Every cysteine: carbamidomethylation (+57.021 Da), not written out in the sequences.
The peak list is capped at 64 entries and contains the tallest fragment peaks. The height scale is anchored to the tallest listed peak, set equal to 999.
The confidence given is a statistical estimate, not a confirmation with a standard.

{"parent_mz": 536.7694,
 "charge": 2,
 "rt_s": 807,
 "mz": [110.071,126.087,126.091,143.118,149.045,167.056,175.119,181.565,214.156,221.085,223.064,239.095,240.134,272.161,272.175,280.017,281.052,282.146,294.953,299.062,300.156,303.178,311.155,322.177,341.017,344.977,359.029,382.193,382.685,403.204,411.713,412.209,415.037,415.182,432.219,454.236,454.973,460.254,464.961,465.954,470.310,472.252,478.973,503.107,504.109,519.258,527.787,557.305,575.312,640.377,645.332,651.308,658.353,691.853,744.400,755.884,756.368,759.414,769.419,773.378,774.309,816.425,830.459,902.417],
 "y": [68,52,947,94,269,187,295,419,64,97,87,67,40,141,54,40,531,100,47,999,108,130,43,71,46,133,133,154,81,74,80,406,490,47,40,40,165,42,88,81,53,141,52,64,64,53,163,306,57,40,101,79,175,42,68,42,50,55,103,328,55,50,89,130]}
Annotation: y1 175.119; y2 272.175; y4 460.254; y5 557.305; y6 658.353; y7 773.378; y8 902.417; b2 300.156; b3 415.182; b2-H2O 282.146; a1 143.118; a2 272.161; immonium K(ac)-NH3 126.091
Peptide matches: {"K[Acetyl]EDTPSTPR": "98%"}
Modified residues: acetylation on K1
Precursor error: +4.3 ppm
Cleavages seen: 7 of 8
Protein: Protein STB1 (STB1, P42845)
Location: 119-127
Organism: Saccharomyces cerevisiae
Measured neutral mass: 1071.524 Da

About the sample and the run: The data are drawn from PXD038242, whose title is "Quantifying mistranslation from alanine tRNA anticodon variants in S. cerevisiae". The sample was obtained from Saccharomyces cerevisiae. Conditions of this sample: material: cells; medium: medium lacking leucine and uracil. Proteolytic enzyme: trypsin. The spectra come from Orbitrap Eclipse, and fragmentation was by HCD.